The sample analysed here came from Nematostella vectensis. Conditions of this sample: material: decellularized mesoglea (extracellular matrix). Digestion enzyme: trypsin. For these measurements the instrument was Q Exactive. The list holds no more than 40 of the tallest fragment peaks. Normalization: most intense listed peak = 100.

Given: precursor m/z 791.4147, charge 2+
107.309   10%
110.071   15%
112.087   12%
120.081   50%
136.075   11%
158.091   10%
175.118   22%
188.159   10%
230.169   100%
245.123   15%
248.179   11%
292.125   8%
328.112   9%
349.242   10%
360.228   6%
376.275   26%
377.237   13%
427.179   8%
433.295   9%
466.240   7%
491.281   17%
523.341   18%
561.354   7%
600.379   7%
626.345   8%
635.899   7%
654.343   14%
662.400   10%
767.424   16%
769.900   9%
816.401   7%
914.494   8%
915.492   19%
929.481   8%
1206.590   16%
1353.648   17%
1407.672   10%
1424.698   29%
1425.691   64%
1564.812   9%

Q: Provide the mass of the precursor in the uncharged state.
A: In daltons, 1580.815, from (m/z − 1.00728) × 2.

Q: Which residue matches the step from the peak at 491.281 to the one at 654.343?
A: Subtraction gives 163.062, which matches the residue mass of tyrosine (Y) (163.063).

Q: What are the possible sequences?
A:
* (tmt)-FNYIFTTGFSR [0.99]

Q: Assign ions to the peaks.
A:
cleaved tag	230.17
imm(F)	120.08
y1	175.12
b2	491.28
b4	767.42
y2-17	245.12
b3	654.34
b1	377.24
imm(R-17)	112.09
imm(Y)	136.08
a1	349.24
y1-17	158.09
a3	626.35
b5	914.49
y4	466.24

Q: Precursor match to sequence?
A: The calculated m/z is 791.4168, so the error is -2.6 ppm.

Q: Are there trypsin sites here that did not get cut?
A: None.

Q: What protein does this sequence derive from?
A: Coronin (NEMVEDRAFT_v1g12130, A7SAI2), residues 227 to 237.